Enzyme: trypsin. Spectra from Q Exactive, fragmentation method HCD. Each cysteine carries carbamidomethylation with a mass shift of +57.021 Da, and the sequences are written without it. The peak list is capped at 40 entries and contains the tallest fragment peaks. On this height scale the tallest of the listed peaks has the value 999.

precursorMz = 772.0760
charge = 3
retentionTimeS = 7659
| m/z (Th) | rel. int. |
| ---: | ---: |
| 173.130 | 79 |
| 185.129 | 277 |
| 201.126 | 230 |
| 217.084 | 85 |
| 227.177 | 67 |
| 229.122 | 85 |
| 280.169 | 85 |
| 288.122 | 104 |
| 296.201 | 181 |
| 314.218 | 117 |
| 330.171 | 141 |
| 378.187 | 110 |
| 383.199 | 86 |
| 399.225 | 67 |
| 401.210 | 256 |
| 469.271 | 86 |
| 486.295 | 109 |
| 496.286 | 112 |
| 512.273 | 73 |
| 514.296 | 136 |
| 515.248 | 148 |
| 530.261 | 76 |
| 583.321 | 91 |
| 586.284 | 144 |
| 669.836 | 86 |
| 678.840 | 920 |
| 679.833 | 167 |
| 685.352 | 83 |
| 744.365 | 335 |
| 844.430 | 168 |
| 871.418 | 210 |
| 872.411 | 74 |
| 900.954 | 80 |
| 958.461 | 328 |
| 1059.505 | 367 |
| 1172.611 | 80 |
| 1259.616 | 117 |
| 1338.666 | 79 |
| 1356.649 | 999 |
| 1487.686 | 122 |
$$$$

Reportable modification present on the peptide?
No modifications to list.

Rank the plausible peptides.
LATDLLSLMPSLTSGEVAHCAK - confident, 99%

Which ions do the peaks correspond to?
185.129 is b2, 201.126 is y2-NH3, 217.084 is internal TD, 227.177 is internal LL, 229.122 is internal DL, 288.122 is internal ATD, 330.171 is internal TDL, 378.187 is y3, 383.199 is b4-H2O, 401.210 is b4, 486.295 is a5, 496.286 is b5-H2O, 514.296 is b5, 515.248 is y4, 530.261 is y10++, 586.284 is y5, 669.836 is y13-H2O++, 678.840 is y13++, 685.352 is y6, 744.365 is y14++, 844.430 is y16++, 871.418 is y8, 900.954 is y17++, 958.461 is y9, 1059.505 is y10, 1259.616 is y12, 1338.666 is y13-H2O, 1356.649 is y13, 1487.686 is y14

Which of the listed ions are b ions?
b2, b4 and b5.

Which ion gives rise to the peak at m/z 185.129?
That peak, m/z 185.129, is b2: the first 2 residues (LA), charge 1+.

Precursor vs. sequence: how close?
Calc. m/z 772.0642, error +15.2 ppm.

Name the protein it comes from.
FAST kinase domain-containing protein 4 (TBRG4, Q969Z0), residues 316 to 337.